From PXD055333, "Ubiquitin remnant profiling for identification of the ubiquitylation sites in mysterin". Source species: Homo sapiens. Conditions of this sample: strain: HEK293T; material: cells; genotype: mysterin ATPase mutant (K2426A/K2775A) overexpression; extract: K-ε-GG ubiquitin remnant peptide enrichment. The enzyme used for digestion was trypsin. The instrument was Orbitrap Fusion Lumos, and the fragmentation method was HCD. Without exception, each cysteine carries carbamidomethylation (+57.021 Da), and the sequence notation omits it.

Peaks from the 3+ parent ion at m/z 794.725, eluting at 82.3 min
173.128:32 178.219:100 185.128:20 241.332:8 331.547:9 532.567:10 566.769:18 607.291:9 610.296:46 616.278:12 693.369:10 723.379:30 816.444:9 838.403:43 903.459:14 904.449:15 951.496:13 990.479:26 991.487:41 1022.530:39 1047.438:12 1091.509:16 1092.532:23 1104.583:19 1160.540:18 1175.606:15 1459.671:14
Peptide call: SIPDGSEK[+114.0429]GDFIALDLGGSSFR
Assignment confidence: 90%
Runners-up: none close
Modified residues: a diglycine remnant of ubiquitin on K8; Molecular formula: C103H160N28O37; Calculated monoisotopic mass: 2381.1499 Da; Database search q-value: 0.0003; Protein: Hexokinase-1 (HK1, P19367); Position in protein: 70-91; Measured neutral mass: 2381.153 Da; Order not fixed by the main ion series: S1-I2, P3-I12, G17-R22
Peak assignments: {"610.296": "y(6)", "723.379": "y(7)", "838.403": "y(8)", "951.496": "y(9)", "1022.530": "y(10)", "1091.509": "y(20)^2+", "904.449": "y(16)-H2O^2+", "173.128": "a(2)"}